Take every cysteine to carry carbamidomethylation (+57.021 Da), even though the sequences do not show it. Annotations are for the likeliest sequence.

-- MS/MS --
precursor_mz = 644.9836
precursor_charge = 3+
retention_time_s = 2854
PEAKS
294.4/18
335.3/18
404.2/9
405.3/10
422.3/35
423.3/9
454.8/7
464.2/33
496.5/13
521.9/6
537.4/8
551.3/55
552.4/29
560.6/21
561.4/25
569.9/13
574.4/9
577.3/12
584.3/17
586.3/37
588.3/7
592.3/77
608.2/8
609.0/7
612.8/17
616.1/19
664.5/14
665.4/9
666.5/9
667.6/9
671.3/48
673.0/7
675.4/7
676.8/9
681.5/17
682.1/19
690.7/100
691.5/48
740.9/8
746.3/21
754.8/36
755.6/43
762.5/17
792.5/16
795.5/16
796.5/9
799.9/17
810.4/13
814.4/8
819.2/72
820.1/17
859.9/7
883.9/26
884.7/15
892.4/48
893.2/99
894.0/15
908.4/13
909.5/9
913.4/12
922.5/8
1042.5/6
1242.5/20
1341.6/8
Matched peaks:
ion	m/z
y2	335.3
y3	464.2
y4	592.3
y6	762.5
y9++	560.6
y11++	675.4
y14++	859.9
b5	584.3
b7	814.4
b9	1042.5
b9++	521.9
b10++	586.3
b12	1341.6
b12++	671.3
b14++	799.9
y4-H2O	574.4
y10-H2O++	616.1
b10-H2O++	577.3
b11-H2O++	612.8
Plausible peptides:
#1 LTQLQTEVEEAVQECR, probability 99%
Elemental formula: C79H133N23O31S
Intensity explained: 28%
Bond coverage: 8 of 15
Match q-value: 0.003
From protein: Myosin-6 (Myh6, Q02566)
Location: 1736-1751
Protein's organism: Mus musculus

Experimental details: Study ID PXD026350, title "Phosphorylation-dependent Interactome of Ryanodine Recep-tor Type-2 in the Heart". Origin (species): Mus musculus. The sample: material: heart ventricle lysate; treatment: IgG isotype control antibody. Proteolysis: trypsin. Spectra were acquired by CID fragmentation; the instrument was LTQ Orbitrap Discovery. Fragments were measured at unit resolution, so match them within 0.5 m/z.